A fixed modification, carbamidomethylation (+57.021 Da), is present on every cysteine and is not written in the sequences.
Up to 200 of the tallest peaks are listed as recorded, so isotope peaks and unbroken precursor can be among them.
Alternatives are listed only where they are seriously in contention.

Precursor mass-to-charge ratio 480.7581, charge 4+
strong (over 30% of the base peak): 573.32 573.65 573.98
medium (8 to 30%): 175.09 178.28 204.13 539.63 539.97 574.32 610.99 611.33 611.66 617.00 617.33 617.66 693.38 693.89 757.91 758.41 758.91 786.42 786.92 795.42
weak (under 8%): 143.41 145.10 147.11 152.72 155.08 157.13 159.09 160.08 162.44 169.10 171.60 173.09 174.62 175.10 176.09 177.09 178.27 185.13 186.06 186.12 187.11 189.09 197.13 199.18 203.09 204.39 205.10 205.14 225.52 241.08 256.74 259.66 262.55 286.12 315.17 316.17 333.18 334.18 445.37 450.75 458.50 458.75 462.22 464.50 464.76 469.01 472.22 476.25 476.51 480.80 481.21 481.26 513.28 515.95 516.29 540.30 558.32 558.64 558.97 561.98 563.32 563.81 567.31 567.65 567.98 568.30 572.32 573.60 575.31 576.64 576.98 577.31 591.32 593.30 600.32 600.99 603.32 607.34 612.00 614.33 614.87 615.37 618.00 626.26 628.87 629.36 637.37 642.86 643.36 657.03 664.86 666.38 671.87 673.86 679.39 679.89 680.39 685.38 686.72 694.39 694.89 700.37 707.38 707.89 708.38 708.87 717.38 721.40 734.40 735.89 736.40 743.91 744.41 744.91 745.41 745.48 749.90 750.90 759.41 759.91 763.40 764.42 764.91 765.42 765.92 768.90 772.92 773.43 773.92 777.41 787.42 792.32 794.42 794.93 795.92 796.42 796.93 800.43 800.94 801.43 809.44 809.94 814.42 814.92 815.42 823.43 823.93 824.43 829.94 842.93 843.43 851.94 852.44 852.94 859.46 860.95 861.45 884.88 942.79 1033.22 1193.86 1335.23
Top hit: AMTALARFRQAQLEEGK (prob. 0.99)
Modifications: none
Molecular formula: C82H138N26O25S
Precursor mass error: -0.7 ppm
Intensity explained: 52%
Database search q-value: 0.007
Peaks accounted for: 147.11 = y1, 175.09 = a2, 176.09 = a2 M+1, 186.12 = y2-H2O, 187.11 = y2-NH3, 203.09 = b2, 204.13 = y2, 205.14 = y2 M+1, 286.12 = b3-H2O, 315.17 = y3-H2O, 316.17 = y3-H2O M+1, 333.18 = y3, 334.18 = y3 M+1, 462.22 = y4, 476.25 = parent-H2O 4+, 476.51 = parent-NH3 4+, 515.95 = y13 3+, 516.29 = y13 3+ M+1, 539.63 = y14 3+, 539.97 = y14 3+ M+1, 540.30 = y14 3+ M+2, 573.32 = y15 3+, 573.65 = y15 3+ M+1, 573.98 = y15 3+ M+2, 574.32 = y15 3+ M+3, 575.31 = y5, 600.32 = b11-H2O 2+, 603.32 = y10 2+, 617.00 = y16 3+, 617.33 = y16 3+ M+1, 617.66 = y16 3+ M+2, 618.00 = y16 3+ M+3, 708.38 = y12-NH3 2+, 764.42 = y13-H2O 2+, 764.91 = y13-NH3 2+, 765.42 = y13-NH3 2+ M+1, 765.92 = y13-NH3 2+ M+2, 773.43 = y13 2+, 773.92 = y13 2+ M+1, 794.42 = b14 2+, 794.93 = b14 2+ M+1, 800.43 = y14-NH3 2+, 800.94 = y14-NH3 2+ M+1, 801.43 = y14-NH3 2+ M+2

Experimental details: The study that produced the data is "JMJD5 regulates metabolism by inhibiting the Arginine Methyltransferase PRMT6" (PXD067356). The study's record names Homo sapiens and Mus musculus. Sample details: genotype: JMJD5 catalytically dead mutant. Cleavage enzyme: trypsin. Instrument used: Orbitrap Fusion Lumos. Fragmentation used: HCD.